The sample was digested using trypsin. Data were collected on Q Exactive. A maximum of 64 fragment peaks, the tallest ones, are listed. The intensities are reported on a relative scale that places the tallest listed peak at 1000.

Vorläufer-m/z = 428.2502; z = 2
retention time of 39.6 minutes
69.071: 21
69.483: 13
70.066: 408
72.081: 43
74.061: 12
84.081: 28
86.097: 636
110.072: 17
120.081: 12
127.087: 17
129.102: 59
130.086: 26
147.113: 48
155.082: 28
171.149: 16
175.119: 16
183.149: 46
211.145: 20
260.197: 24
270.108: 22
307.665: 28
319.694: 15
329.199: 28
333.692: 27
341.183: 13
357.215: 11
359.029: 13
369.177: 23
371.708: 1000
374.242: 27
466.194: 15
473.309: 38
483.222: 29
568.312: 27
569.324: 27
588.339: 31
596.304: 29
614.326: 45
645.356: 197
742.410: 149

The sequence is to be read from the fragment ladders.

Precursor m/z = 428.2502, charge = 2+, neutral mass = 854.486 Da.

y series from the C-terminal end, starting value H2O + H+ (19.018):
y1 147.113: +128.095 = K
y2 260.197: +113.084 = L/I
y3 374.242: +114.045 = N
y4 473.309: +99.067 = V
y5 588.339: +115.030 = D
y6 645.356: +57.017 = G
y7 742.410: +97.054 = P
The whole peptide (MH+) lies 113.08 above the last y ion, matching L/I

b ladder, read from the N-terminal end, beginning with a proton (1.007):
b2 211.145: +210.138 = a gap that fits L/I + P (order open)
b? 596.304: +385.159 = a stretch of undetermined residues
The whole peptide (MH+ - H2O) lies 241.18 above the last b ion, matching a gap that fits K + L/I (order open)

We match the spectrum to IPGDVNLK, calculated mass 854.486 Da. The ladders do not distinguish L from I.

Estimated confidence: 99%
Matched peaks:
147.113 y1+
260.197 y2+
374.242 y3+
473.309 y4+
588.339 y5+
645.356 y6+
742.410 y7+
371.708 y7++
211.145 b2+
596.304 b6+
129.102 y1-H2O+
130.086 y1-NH3+
357.215 y3-NH3+
183.149 a2+
568.312 a6+
127.087 PG-CO internal
155.082 PG internal
270.108 PGD internal
369.177 PGDV internal
483.222 PGDVN internal
70.066 P immonium
72.081 V immonium
84.081 K-NH3 immonium
86.097 L/I immonium